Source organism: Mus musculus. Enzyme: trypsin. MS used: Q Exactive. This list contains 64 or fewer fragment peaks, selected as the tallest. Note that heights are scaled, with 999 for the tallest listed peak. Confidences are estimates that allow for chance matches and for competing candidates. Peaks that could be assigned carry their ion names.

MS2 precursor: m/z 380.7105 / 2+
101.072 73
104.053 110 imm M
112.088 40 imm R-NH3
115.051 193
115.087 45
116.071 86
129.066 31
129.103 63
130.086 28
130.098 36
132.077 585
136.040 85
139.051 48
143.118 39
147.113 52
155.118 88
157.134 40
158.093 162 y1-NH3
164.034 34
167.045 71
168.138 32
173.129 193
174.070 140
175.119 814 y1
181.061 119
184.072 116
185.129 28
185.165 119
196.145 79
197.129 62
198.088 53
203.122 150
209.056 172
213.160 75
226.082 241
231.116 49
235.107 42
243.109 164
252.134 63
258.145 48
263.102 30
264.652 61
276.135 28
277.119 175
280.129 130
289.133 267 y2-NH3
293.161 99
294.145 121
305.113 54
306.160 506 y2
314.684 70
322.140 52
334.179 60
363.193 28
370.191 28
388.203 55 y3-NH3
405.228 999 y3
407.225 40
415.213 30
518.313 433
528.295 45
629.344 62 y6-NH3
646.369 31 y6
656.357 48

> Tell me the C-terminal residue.
Arginine, written R.

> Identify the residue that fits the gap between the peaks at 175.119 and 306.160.
Peak-to-peak difference 131.041; matches methionine (M), residue mass 131.040.

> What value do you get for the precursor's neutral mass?
Result 759.406 Da; calc: (m/z − 1.00728) × 2.

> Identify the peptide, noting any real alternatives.
* NLGAVMR: 0.95